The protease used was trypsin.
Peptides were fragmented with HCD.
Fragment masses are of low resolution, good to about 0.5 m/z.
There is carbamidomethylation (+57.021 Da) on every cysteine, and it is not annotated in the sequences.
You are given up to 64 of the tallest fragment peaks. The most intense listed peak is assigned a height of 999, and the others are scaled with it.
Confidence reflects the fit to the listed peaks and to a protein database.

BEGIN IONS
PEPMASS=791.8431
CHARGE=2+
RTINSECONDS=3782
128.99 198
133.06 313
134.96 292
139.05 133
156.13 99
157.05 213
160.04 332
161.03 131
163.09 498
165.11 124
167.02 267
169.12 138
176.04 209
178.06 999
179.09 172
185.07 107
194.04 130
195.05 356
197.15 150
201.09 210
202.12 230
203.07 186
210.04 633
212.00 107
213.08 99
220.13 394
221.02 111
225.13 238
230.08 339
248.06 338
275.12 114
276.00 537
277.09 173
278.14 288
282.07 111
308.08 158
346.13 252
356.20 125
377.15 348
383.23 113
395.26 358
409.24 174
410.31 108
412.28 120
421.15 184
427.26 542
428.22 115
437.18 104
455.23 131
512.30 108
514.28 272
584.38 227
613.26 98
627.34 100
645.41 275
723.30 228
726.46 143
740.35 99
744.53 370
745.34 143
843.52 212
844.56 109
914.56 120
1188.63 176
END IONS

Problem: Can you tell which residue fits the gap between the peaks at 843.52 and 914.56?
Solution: The gap equals 71.04 and corresponds to alanine (A), which has a residue mass of 71.04.

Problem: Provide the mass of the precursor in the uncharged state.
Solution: 1581.672 Da, from (m/z − 1.00728) × 2.

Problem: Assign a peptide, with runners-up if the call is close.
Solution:
* CSFCNAVVMSHGTL [99%]

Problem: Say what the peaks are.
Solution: 133.06 -> a(1); 220.13 -> a(2); 230.08 -> b(2)-H2O; 248.06 -> b(2); 377.15 -> b(3)-H2O; 395.26 -> b(3); 409.24 -> y(4)-H2O; 427.26 -> y(4); 428.22 -> y(4) iso1; 514.28 -> y(5); 627.34 -> y(6)-H2O; 645.41 -> y(6); 723.30 -> b(6)-NH3; 726.46 -> y(7)-H2O or b(13)^2; 740.35 -> b(6); 744.53 -> y(7); 745.34 -> y(7) iso1; 843.52 -> y(8); 844.56 -> y(8) iso1; 914.56 -> y(9); 1188.63 -> y(11)